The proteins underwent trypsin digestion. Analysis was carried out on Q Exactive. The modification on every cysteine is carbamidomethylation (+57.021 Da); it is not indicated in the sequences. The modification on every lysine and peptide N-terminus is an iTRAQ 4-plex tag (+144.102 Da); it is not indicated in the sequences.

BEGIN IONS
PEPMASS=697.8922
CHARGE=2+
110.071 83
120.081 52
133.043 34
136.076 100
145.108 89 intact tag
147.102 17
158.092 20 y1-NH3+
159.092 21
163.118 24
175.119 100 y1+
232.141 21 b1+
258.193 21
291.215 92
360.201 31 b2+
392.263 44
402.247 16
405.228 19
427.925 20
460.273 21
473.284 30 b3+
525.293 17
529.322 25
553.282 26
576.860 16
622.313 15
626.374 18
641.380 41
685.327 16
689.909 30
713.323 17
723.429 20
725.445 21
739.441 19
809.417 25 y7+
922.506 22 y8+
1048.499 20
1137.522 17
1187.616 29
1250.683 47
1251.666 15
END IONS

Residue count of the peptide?
Its length is 11 residues.

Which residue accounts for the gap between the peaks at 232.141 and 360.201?
Difference 128.060, in line with glutamine (Q) (residue mass 128.059).

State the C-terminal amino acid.
R = arginine.

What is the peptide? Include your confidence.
{"SQLITMTVTTR": "99%"}

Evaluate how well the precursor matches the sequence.
By calculation the m/z is 697.8933, which means an error of -1.6 ppm.

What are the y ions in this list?
y1, y7 and y8.

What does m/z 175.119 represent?
The ion at m/z 175.119 is y1+, corresponding to the last residue (R), charge 1+.